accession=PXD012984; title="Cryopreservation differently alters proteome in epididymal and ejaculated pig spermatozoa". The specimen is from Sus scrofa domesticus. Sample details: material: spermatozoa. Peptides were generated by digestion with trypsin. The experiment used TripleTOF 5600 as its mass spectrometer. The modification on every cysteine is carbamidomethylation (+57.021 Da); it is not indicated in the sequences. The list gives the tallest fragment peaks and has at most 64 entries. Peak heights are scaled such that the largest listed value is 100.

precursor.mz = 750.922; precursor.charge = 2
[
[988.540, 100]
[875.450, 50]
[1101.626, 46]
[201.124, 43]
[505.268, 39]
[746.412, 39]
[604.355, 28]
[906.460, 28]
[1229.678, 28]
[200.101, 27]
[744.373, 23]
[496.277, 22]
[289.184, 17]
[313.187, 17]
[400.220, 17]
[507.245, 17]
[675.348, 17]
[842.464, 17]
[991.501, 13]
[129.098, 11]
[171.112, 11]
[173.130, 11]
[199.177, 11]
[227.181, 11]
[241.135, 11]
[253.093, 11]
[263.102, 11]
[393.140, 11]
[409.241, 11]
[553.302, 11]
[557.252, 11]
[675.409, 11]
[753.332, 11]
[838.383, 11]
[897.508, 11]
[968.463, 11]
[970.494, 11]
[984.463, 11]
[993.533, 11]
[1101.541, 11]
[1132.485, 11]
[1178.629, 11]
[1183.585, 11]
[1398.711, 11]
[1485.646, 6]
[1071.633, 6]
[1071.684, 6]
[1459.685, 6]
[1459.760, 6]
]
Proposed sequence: SLAQILEAAVSVGSR
P(correct): 0.99
Alternative assignments: none in contention
Theoretical neutral mass: 1499.8308 Da
Cleavages seen: 8 of 14
Neutral mass: 1499.829 Da
Order not shown by the fragments: S1-L2, S11-R15
Assigned peaks: y5 at 505.268, y8 at 746.412, y9 at 875.450, y10 at 988.540, y11 at 1101.626, y12 at 1229.678, b2 at 201.124, b4 at 400.220, b9 at 897.508, b5-NH3 at 496.277, a2 at 173.130, AV internal at 171.112, AQ internal at 200.101, LAQ internal at 313.187